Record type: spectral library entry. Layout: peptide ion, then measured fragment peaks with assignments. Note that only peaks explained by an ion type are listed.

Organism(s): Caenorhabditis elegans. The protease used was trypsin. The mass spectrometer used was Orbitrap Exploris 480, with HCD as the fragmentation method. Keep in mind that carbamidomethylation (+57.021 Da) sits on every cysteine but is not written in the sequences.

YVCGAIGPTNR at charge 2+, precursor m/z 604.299
129.065 | 0.04 = internal GA
133.042 | 0.24 = C(cam) immonium
136.075 | 0.67 = Y immonium
175.118 | 0.15 = y1
218.059 | 0.13 = internal CG
235.143 | 0.81 = a2
263.137 | 0.21 = b2
289.095 | 0.40 = internal CGA
402.178 | 0.06 = internal CGAI
423.165 | 0.08 = b3
464.226 | 0.03 = y9-H2O++
473.232 | 0.08 = y9++
487.260 | 0.19 = y4
523.233 | 0.04 = a5
527.257 | 0.05 = y5-NH3
544.281 | 0.84 = y5
551.227 | 0.06 = b5
657.364 | 0.45 = y6
728.400 | 0.16 = y7
785.421 | 0.58 = y8
928.435 | 0.05 = y9-NH3
945.453 | 1.00 = y9
1044.514 | 0.05 = y10
Confidence: 0.99

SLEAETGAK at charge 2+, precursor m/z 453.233
129.102 | 0.02 = y1-H2O
130.086 | 0.01 = y1-NH3
147.112 | 0.04 = y1
159.075 | 0.02 = internal TG
173.127 | 1.00 = a2
183.076 | 0.01 = internal EA-H2O
201.085 | 0.01 = internal EA
201.122 | 0.21 = b2
215.138 | 0.02 = internal LE-CO
218.148 | 0.02 = y2
243.132 | 0.02 = internal LE
275.170 | 0.06 = y3
330.165 | 0.01 = b3
376.217 | 0.12 = y4
487.246 | 0.02 = y5-H2O
505.260 | 0.05 = y5
576.296 | 0.23 = y6
687.327 | 0.11 = y7-H2O
705.338 | 0.58 = y7
Confidence: 0.99

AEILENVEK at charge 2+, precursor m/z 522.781
129.102 | 0.18 = y1-H2O
130.086 | 0.10 = y1-NH3
147.112 | 0.21 = y1
173.091 | 0.91 = a2
199.179 | 0.20 = internal IL-CO
201.086 | 1.00 = b2
215.138 | 0.11 = internal EI-CO
227.174 | 0.08 = internal IL
243.133 | 0.05 = internal EI
244.092 | 0.08 = internal EN
276.156 | 0.14 = y2
314.170 | 0.17 = b3
343.161 | 0.06 = internal ENV
357.175 | 0.11 = internal LEN
375.222 | 0.09 = y3
470.258 | 0.04 = internal ILEN
489.266 | 0.21 = y4
600.296 | 0.08 = y5-H2O
618.306 | 0.52 = y5
731.389 | 0.91 = y6
844.473 | 0.75 = y7
955.511 | 0.05 = y8-H2O
973.514 | 0.06 = y8
Confidence: 0.99

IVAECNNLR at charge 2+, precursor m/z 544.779
143.117 | 0.02 = internal VA-CO
171.111 | 0.03 = internal VA
173.091 | 0.04 = internal AE-CO
175.118 | 0.06 = y1
185.164 | 0.65 = a2
201.086 | 0.04 = internal AE
213.159 | 0.24 = b2
284.196 | 0.04 = b3
288.201 | 0.02 = y2
338.660 | 0.01 = y5++
402.242 | 0.01 = y3
403.183 | 0.01 = y6++
438.701 | 0.01 = y7++
516.288 | 0.05 = y4
659.290 | 0.01 = y5-NH3
676.315 | 0.21 = y5
787.351 | 0.02 = y6-H2O
805.357 | 0.17 = y6
859.369 | 0.03 = y7-NH3
876.394 | 1.00 = y7
975.462 | 0.13 = y8
Confidence: 0.99

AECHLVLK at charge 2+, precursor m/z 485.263
129.102 | 1.00 = y1-H2O
130.086 | 0.45 = y1-NH3
133.043 | 0.19 = C(cam) immonium
147.112 | 0.81 = y1
173.091 | 0.50 = a2
201.085 | 0.22 = b2
242.185 | 0.07 = y2-H2O
260.196 | 0.25 = y2
350.215 | 0.07 = internal HLV
359.264 | 0.10 = y3
385.221 | 0.34 = y6++
411.179 | 0.16 = internal CHL
440.739 | 0.21 = y7-H2O++
449.742 | 0.10 = y7++
498.174 | 0.13 = b4
510.250 | 0.17 = internal CHLV
583.266 | 0.15 = a5
609.406 | 0.23 = y5
611.258 | 0.36 = b5
710.324 | 0.44 = b6
769.434 | 0.42 = y6
823.406 | 0.14 = b7
Confidence: 0.99